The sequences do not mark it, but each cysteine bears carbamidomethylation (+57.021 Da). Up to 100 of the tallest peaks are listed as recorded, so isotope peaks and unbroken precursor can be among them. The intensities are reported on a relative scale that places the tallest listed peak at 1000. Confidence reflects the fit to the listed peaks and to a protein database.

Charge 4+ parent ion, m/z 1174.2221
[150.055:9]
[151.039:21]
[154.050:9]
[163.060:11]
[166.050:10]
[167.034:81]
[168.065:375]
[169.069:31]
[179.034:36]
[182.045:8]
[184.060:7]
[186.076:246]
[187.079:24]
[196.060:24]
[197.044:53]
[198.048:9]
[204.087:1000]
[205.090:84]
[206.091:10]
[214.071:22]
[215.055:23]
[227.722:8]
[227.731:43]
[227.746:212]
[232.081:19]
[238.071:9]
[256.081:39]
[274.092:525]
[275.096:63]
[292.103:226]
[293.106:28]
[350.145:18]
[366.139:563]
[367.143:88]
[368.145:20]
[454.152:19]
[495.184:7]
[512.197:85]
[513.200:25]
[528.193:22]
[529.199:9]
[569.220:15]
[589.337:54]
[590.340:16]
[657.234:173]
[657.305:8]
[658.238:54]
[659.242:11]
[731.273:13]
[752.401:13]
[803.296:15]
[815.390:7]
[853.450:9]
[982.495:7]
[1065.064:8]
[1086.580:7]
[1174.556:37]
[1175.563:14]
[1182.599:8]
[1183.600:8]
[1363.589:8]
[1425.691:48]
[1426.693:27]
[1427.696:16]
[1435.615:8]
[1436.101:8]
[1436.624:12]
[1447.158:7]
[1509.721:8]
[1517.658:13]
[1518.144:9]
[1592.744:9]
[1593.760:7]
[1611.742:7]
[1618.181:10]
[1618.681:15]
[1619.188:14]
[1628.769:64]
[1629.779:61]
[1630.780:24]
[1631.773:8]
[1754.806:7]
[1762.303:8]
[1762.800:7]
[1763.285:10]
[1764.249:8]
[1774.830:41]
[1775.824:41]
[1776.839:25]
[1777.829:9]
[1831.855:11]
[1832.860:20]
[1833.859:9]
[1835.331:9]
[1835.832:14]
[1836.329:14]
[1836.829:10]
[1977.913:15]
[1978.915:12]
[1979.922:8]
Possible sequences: not identified
Precursor neutral mass: 4692.859 Da

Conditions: Digestion: trypsin. Method used for fragmentation: HCD.